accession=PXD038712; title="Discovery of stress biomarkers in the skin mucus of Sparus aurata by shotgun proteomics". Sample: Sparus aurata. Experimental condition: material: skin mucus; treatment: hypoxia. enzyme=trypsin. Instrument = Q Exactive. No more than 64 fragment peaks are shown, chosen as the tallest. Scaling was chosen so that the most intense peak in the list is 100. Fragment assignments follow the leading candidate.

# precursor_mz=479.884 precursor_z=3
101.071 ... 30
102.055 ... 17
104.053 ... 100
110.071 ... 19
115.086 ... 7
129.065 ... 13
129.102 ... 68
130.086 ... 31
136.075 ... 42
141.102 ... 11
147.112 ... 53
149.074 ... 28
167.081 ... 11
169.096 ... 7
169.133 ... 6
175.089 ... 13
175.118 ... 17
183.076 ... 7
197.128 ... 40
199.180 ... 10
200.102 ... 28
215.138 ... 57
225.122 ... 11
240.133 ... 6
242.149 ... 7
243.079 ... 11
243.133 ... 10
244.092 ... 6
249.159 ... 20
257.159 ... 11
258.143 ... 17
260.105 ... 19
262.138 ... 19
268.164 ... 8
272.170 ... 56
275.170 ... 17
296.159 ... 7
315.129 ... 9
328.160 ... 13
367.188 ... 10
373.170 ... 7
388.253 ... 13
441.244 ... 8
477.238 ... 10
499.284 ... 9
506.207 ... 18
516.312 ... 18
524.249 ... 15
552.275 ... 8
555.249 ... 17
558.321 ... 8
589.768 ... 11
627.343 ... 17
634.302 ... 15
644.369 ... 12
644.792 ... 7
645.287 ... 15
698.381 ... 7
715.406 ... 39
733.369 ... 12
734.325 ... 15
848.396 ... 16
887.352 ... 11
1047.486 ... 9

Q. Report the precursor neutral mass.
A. Evaluating 3 × (m/z − 1.00728) gives 1436.630 Da.

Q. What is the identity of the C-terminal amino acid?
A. Lysine, written K.

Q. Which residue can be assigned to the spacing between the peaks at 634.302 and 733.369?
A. A difference of 99.067 is observed; it matches valine (V), residue mass 99.068.

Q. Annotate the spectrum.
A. Imm-Q = 101.071 | Imm-E = 102.055 | Imm-M = 104.053 | y1-H2O = 129.102 | y1-NH3 = 130.086 | y1 = 147.112 | b2-NH3 = 243.079 | b2 = 260.105 | y2 = 262.138 | int AQD = 315.129 | y6^2 = 367.188 | y3-H2O = 373.170 | y4 = 506.207 | y9^2 = 524.249 | y10^2 = 589.768 | y5 = 634.302 | y11-H2O^2 = 644.792 | y11-NH3^2 = 645.287 | y6 = 733.369 | y7 = 848.396 | y9 = 1047.486

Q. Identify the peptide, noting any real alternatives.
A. MQMAQDVKDEDK (99%)

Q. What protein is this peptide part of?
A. Sulfotransferase (sult6b1, A0A671W982), residues 14 to 25.

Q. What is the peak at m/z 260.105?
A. m/z 260.105 is assigned as b2, that is, the first 2 residues (MQ), charge 1+.

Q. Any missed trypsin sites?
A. Yes; the enzyme missed 1, after K8.